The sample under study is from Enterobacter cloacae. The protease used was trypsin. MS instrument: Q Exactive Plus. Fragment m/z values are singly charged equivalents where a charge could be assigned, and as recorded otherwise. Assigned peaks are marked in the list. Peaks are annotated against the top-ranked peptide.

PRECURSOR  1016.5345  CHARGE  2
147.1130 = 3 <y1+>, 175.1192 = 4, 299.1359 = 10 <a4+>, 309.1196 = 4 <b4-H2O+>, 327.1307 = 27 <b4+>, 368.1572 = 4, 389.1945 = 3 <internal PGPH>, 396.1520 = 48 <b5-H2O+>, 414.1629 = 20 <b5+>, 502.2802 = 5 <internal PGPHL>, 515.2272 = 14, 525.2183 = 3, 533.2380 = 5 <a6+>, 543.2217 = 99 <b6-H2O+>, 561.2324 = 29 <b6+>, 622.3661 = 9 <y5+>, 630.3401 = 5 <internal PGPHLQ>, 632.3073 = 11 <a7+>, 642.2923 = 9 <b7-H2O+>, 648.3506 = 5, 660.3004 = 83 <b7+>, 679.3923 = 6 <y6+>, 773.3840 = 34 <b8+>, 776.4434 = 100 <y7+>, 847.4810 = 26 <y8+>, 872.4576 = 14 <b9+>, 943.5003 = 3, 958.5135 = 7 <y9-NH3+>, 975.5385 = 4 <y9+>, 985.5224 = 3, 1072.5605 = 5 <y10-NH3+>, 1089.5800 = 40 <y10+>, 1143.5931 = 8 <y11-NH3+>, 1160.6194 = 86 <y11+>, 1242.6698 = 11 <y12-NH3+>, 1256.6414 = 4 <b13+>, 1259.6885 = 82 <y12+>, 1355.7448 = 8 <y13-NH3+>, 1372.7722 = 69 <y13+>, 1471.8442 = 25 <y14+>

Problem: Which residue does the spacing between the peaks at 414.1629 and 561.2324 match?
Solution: Taking the difference yields 147.0695, in agreement with phenylalanine (F), residue mass 147.0684.

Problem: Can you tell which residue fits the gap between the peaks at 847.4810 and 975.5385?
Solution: The two peaks differ by 128.0575; this matches glutamine (Q), residue mass 128.0586.

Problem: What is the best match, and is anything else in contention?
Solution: [-17.0265]-QGSASFVIVANQAPGPHLQK - very high

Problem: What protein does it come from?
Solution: SEC-C domain-containing protein (HWQ14_16325, A0A7H8UI14), residues 103 to 122.